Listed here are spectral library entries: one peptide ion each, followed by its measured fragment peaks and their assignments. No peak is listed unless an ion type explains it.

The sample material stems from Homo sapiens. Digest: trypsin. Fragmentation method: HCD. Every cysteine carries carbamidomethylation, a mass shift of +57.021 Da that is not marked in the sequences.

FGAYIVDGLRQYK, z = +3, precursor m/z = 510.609
101.071 / 7% (immonium Q)
120.081 / 100% (immonium F)
129.066 / 7% (internal GA)
129.102 / 9% (y1-H2O)
130.086 / 9% (y1-NH3)
136.076 / 49% (immonium Y)
147.113 / 11% (y1)
177.102 / 9% (a2)
185.165 / 3% (internal IV-CO)
205.098 / 22% (b2)
207.112 / 10% (internal AY-CO)
213.160 / 4% (internal IV)
235.108 / 7% (internal AY)
276.136 / 4% (b3)
292.129 / 17% (internal QY)
310.180 / 4% (y2)
764.435 / 11% (y6)
879.467 / 17% (y7)
978.536 / 24% (y8)
Conf.: 99%